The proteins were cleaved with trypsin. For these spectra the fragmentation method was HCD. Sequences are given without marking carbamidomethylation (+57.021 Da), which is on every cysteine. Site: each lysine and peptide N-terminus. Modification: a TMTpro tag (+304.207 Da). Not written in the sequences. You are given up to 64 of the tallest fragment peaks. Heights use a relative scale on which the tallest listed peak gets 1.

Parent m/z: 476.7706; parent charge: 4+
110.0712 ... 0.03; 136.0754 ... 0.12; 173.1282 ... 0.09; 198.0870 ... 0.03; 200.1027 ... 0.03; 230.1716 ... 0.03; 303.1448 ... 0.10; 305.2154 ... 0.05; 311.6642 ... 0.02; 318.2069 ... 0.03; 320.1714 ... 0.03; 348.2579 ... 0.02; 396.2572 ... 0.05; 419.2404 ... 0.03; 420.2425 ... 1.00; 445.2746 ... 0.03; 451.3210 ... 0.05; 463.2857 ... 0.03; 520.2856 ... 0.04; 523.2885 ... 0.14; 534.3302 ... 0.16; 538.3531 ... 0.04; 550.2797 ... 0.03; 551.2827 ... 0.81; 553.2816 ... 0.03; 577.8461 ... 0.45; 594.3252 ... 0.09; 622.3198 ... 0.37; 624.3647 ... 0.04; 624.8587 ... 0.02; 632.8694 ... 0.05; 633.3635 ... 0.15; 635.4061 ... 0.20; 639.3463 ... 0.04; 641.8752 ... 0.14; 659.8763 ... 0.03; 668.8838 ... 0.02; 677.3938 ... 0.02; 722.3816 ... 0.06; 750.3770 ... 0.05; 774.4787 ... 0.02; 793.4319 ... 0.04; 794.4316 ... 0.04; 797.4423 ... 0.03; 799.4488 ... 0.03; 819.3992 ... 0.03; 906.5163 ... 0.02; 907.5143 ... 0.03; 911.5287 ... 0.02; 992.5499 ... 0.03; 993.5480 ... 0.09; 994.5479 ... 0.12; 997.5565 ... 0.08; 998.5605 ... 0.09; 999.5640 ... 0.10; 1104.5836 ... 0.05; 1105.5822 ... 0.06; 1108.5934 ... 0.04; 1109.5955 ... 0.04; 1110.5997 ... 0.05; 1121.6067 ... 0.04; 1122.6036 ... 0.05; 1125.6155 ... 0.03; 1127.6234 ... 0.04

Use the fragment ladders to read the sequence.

With a charge of 4+, the precursor at m/z 476.7706 amounts to 1903.053 Da as a neutral molecule.

y ions: C-terminus first, starting mass water plus a proton (19.018):
y1 451.3210: +432.3032 = K(+304.21)
y2 538.3531: +87.0321 = S
y3 635.4061: +97.0530 = P
Step from the final y ion to the whole peptide (MH+): 1268.65 = residues not identified by this step

b fragments, read from the N-terminus, starting with one proton (1.007):
b1 420.2425: +419.2352 = D with the terminal +304.21
b2 551.2827: +131.0402 = M
b3 622.3198: +71.0371 = A
b4 750.3770: +128.0572 = Q

The complement of y 635.4061 lies 519.28 from b 750.3770: residues not identified by this step

From these steps alone: DMAQ<gap 519.28>PSK.

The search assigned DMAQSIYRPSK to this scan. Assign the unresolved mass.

SIYR accounts for the 519.28 gap (calc. 519.281).
The whole peptide comes to 1903.048 Da, against 1903.053 measured.

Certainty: confident
Peak annotations: {"136.0754": "Y immonium", "200.1027": "int. AQ", "305.2154": "tag ion", "318.2069": "y3++", "320.1714": "int. YR", "396.2572": "y4++", "420.2425": "b1", "451.3210": "y1", "520.2856": "int. SIYR", "523.2885": "a2", "534.3302": "y6++", "538.3531": "y2", "551.2827": "b2", "577.8461": "y7++", "594.3252": "a3", "622.3198": "b3", "632.8694": "y8-H2O++", "633.3635": "y8-NH3++", "635.4061": "y3", "641.8752": "y8++", "668.8838": "y9-NH3++", "677.3938": "y9++", "722.3816": "a4", "750.3770": "b4", "774.4787": "y4-NH3", "819.3992": "b5-H2O"}